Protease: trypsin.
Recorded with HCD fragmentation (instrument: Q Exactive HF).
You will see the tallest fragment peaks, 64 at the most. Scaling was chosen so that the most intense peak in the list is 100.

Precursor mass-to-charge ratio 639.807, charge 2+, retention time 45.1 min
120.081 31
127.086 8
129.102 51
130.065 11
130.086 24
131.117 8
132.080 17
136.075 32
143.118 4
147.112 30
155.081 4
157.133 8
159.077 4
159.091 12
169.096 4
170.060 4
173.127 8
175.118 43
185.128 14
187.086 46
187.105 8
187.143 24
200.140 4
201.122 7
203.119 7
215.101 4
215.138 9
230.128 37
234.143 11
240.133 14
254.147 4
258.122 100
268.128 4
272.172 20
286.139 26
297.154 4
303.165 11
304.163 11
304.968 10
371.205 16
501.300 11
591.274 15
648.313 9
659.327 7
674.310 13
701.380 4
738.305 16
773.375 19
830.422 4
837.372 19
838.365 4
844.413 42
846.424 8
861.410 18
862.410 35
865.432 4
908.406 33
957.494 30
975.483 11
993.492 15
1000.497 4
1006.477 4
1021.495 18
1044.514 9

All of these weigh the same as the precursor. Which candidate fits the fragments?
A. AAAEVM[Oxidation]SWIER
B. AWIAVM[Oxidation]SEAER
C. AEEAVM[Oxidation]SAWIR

B, that is, AWIAVM[Oxidation]SEAER.

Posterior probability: 99%
Ion assignments: Imm-W = 159.09; y1+ = 175.12; a2+ = 230.13; b2+ = 258.12; y2+ = 304.16; b3+ = 371.21; y5+ = 591.27; y6-CH4SO+ = 674.31; y6+ = 738.31; y7-CH4SO+ = 773.38; y7+ = 837.37; y8-CH4SO+ = 844.41; y8+ = 908.41; y9-CH4SO+ = 957.49; y9+ = 1021.50